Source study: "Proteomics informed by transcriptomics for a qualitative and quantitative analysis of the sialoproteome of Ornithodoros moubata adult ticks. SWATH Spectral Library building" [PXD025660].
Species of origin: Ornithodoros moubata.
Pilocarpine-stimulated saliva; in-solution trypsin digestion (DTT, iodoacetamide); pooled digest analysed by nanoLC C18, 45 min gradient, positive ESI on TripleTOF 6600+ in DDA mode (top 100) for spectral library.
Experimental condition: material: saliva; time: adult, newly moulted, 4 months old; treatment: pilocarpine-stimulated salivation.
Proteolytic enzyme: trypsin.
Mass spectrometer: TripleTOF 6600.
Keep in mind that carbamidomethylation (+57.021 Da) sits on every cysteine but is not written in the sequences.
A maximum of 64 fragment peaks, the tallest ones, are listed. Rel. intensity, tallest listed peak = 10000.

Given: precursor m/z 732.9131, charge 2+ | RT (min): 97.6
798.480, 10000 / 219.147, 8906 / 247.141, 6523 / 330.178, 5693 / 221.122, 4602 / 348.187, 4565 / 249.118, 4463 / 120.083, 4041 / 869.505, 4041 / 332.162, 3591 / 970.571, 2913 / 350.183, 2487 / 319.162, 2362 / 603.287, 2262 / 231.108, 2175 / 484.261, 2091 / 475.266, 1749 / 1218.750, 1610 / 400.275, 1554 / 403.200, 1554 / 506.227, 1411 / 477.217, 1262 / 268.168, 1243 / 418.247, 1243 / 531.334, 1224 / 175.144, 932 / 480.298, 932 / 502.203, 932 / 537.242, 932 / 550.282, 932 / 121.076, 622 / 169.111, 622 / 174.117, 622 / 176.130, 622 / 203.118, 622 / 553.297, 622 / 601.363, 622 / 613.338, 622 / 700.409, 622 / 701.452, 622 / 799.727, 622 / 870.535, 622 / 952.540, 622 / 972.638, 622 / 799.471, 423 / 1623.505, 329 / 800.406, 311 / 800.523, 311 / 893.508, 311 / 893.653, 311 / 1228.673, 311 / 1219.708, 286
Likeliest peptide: VFTFTAPAVLVGSR (very strong, 99%)
PTMs: none
Monoisotopic mass: 1463.8136 Da
From protein: Vitellogenin (Vg, B6ZIV7)
Organism: Ornithodoros moubata
Observed mass: 1463.812 Da
Residues whose order the peaks leave open: V1-F2, A8-V9, G12-R14
Matched peaks:
798.480, 10000 y8 / 219.147, 8906 a2 / 247.141, 6523 b2 / 330.178, 5693 b3-H2O / 221.122, 4602 ? / 348.187, 4565 b3 / 249.118, 4463 internal FT / 120.083, 4041 Imm-F / 869.505, 4041 y9 / 332.162, 3591 ? / 970.571, 2913 y10 / 350.183, 2487 ? / 319.162, 2362 y3 / 603.287, 2262 ? / 231.108, 2175 internal FT-H2O / 484.261, 2091 ? / 475.266, 1749 ? / 1218.750, 1610 ? / 400.275, 1554 ? / 403.200, 1554 ? / 506.227, 1411 ? / 477.217, 1262 ? / 268.168, 1243 internal PAV / 418.247, 1243 y4 / 531.334, 1224 y5 / 175.144, 932 ? / 480.298, 932 ? / 502.203, 932 ? / 537.242, 932 ? / 550.282, 932 ? / 121.076, 622 ? / 169.111, 622 ? / 174.117, 622 ? / 176.130, 622 ? / 203.118, 622 ? / 553.297, 622 ? / 601.363, 622 ? / 613.338, 622 ? / 700.409, 622 ? / 701.452, 622 y7 / 799.727, 622 ? / 870.535, 622 ? / 952.540, 622 y10-H2O / 972.638, 622 ? / 799.471, 423 y8 M+1 / 1623.505, 329 ? / 800.406, 311 ? / 800.523, 311 ? / 893.508, 311 ? / 893.653, 311 ? / 1228.673, 311 ? / 1219.708, 286 ?